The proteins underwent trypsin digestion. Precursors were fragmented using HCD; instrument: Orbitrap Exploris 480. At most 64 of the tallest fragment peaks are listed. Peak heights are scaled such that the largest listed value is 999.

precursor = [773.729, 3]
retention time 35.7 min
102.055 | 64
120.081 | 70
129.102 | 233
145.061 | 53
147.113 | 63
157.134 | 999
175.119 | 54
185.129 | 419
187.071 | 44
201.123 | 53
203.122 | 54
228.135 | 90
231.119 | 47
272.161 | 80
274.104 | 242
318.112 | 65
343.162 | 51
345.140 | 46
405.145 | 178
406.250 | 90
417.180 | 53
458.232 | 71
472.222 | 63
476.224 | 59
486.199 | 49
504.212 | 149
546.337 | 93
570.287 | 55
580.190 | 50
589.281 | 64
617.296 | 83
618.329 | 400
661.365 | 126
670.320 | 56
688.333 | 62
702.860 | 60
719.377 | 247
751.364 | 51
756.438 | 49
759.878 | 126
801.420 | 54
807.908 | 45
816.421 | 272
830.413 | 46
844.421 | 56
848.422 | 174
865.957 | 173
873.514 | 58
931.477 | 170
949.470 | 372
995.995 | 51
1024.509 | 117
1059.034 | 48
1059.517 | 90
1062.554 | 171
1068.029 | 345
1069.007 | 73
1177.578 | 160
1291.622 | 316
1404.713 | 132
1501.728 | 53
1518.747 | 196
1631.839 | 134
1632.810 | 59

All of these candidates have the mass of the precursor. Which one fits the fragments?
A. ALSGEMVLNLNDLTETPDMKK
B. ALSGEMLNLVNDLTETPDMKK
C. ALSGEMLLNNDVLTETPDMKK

Option: A; peptide: ALSGEMVLNLNDLTETPDMKK. Series b and y, matched ions: 25 for A, 18 for B and 15 for C.

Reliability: almost certain
Peak annotations: 147.113: y(1) +K | 406.250: y(3) +MK | 618.329: y(5) +PD | 719.377: y(6) +T | 848.422: y(7) +E | 949.470: y(8) +T | 1062.554: y(9) +L | 1177.578: y(10) +D | 1291.622: y(11) +N | 1404.713: y(12) +L | 702.860: y(12)(2+) | 1518.747: y(13) +N | 759.878: y(13)(2+) | 1631.839: y(14) +L | 816.421: y(14)(2+) | 865.957: y(15)(2+) +V | 931.477: y(16)(2+) +M | 995.995: y(17)(2+) +E | 1024.509: y(18)(2+) +G | 1068.029: y(19)(2+) +S | 185.129: b(2) +AL | 272.161: b(3) +S | 458.232: b(5) +GE | 688.333: b(7) +MV | 801.420: b(8) +L | 129.102: y(1)-H2O | 830.413: y(7)-H2O | 1501.728: y(13)-NH3 | 751.364: y(13)-NH3(2+) | 807.908: y(14)-NH3(2+) | 1059.517: y(19)-NH3(2+) | 670.320: b(7)-H2O | 157.134: a(2) | 145.061: int(SG) | 187.071: int(GE) | 201.123: int(LS) | 228.135: int(LN) | 274.104: int(SGE) | 318.112: int(GEM) | 343.162: int(LND) | 405.145: int(SGEM) | 417.180: int(GEMV) | 472.222: int(PDMK) | 102.055: imm(E)